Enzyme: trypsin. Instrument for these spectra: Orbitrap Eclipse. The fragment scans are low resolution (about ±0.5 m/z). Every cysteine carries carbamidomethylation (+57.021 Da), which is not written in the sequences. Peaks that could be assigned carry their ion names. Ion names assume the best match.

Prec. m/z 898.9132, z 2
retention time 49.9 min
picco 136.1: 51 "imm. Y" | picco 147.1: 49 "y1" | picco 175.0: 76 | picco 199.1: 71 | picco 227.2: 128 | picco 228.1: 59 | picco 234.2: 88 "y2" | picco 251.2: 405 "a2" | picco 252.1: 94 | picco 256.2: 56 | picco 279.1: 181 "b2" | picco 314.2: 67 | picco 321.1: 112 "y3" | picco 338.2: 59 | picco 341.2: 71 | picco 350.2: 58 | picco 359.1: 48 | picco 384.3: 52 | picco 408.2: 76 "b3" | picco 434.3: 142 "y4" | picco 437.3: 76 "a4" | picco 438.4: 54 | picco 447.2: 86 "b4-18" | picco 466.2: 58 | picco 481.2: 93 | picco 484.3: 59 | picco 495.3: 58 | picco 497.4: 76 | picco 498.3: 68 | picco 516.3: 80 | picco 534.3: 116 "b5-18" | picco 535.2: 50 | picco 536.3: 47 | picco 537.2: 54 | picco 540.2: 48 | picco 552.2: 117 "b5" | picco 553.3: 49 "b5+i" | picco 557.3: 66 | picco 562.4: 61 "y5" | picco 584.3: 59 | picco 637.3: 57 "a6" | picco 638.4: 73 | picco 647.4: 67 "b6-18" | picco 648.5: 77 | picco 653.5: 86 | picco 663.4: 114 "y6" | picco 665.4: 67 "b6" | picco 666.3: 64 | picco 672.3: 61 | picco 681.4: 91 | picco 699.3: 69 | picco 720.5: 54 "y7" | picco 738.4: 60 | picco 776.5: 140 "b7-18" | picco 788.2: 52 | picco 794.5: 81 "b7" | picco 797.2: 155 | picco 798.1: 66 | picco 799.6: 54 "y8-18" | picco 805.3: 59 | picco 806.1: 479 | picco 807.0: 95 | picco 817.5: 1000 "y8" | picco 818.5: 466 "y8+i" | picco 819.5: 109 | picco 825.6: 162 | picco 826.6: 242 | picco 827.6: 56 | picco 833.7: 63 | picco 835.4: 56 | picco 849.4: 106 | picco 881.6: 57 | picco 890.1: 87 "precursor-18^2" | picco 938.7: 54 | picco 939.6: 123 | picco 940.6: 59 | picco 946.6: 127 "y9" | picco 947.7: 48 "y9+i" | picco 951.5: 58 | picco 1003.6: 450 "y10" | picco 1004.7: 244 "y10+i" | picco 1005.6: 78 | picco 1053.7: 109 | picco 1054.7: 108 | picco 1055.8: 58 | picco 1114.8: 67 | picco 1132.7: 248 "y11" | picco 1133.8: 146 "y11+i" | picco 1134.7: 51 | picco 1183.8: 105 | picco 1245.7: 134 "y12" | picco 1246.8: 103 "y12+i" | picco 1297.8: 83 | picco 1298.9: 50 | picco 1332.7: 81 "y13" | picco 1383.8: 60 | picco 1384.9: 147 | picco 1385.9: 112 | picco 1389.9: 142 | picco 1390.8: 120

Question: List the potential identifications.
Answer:
* DYEGSLEGEPGTQLSSK [99%]

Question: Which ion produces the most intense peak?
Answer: m/z 817.5 is labelled y8, which refers to the last 8 residues (PGTQLSSK), charge 1+.

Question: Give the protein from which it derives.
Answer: Uncharacterized protein (TGME49_259610, S8F7D4), residues 208 to 224.

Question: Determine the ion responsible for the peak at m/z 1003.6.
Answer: The peak at m/z 1003.6 is the ion y10, which here means the last 10 residues (GEPGTQLSSK), charge 1+.

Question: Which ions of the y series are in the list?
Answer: y1, y2, y3, y4, y5, y6, y7, y8, y9, y10, y11, y12 and y13.